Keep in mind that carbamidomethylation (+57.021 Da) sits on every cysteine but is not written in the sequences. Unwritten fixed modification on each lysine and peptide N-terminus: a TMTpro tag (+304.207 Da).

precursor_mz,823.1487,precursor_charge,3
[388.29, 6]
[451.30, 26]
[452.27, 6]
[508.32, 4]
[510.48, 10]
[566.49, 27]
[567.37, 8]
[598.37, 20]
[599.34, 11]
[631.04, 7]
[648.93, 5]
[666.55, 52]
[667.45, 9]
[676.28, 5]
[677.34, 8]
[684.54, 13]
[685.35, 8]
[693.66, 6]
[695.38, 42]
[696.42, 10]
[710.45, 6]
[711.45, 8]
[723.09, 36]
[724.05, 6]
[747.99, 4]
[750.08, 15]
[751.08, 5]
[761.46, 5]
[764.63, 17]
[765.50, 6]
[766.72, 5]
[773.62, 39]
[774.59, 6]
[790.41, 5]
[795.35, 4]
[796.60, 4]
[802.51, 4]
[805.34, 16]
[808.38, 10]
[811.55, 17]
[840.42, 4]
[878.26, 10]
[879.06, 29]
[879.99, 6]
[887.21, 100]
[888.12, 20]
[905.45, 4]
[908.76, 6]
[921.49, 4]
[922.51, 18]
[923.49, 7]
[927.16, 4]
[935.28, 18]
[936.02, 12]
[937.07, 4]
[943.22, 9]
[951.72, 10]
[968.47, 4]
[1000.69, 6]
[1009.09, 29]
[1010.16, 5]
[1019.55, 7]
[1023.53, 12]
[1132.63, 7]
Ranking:
* YELPLVIQALTNIEDK, 0.99
Formula: C101[13C]14H189N21[15N]4O33; Monoisotopic mass: 2466.4231 Da; Precursor mass error: +0.5 ppm; Intensity explained: 58%; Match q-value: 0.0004; Protein match: Sodium-coupled neutral amino acid symporter 2 (SLC38A2, Q96QD8); Protein positions: 171-186; Species: Homo sapiens; Order not shown by the fragments: Y1-E2, P4-V6
Fragment matches: y1 (451.30); y1 isotope (452.27); b6 2+ (510.48); b8 2+ (631.04); b9 2+ (666.55); y3-H2O (677.34); y3 (695.38); y3 isotope (696.42); b3 (710.45); b10 2+ (723.09); b11-H2O 2+ (764.63); b11 2+ (773.62); y4 (808.38); b13-H2O 2+ (878.26); b13 2+ (887.21); y5-NH3 (905.45); y5 (922.51); y5 isotope (923.49); y14 2+ (936.02); b14 2+ (951.72); b15 2+ (1009.09); b6 (1019.55); y6 (1023.53); b7 (1132.63)

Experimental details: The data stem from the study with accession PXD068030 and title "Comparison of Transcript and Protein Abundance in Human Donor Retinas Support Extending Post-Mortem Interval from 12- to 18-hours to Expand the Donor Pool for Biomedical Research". Sampled organism(s): Homo sapiens. Experimental condition: material: retina (macular punch inferior to fovea); mixed in multiplex: post-mortem interval 12 h and 18 h, 7 donors; fraction: high pH fraction 34% acetonitrile. Proteolytic enzyme: trypsin. Fragmentation: CID; instrument: Orbitrap Eclipse. Fragment tolerance: 0.5 m/z.